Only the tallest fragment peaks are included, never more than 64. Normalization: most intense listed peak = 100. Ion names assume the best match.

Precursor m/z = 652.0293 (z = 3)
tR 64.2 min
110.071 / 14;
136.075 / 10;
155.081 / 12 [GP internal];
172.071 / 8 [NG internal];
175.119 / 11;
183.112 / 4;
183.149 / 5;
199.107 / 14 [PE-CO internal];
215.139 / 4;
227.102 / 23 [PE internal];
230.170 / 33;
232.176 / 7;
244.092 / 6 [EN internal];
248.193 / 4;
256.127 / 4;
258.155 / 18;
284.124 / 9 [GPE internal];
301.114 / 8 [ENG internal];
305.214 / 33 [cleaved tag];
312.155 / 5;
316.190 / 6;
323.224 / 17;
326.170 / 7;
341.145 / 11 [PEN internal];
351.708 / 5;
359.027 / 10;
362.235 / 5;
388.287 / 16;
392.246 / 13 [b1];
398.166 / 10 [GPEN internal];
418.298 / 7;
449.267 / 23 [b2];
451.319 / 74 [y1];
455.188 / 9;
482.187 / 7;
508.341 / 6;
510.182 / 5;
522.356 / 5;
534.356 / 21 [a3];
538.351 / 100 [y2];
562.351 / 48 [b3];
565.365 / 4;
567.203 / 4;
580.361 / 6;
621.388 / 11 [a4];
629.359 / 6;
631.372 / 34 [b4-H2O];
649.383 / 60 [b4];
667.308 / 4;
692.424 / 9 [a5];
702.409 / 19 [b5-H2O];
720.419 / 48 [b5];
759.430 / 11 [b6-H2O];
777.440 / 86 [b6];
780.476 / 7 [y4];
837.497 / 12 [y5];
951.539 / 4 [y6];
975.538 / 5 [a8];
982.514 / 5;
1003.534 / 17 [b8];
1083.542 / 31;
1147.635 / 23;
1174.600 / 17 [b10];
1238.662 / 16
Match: [TMTpro]-SGLSAGPENGELSK[TMTpro], 99%
Modified residues: a TMTpro tag on the N-terminus and a TMTpro tag on K14; Calculated monoisotopic mass: 1953.0664 Da; Cleavages seen: 11 of 13; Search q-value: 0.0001; Species: Mus musculus; Neutral mass: 1953.066 Da; Order not shown by the fragments: P7-E8, E11-L12

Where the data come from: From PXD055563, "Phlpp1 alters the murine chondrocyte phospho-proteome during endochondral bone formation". This one is from Mus musculus. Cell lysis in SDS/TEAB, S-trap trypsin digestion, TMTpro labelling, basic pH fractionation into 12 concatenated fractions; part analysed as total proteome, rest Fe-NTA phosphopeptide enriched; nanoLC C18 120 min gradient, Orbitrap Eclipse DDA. Sample conditions: material: chondrocytes; extract: total protein (unenriched); fraction: 12. The peptides come from proteins digested with trypsin.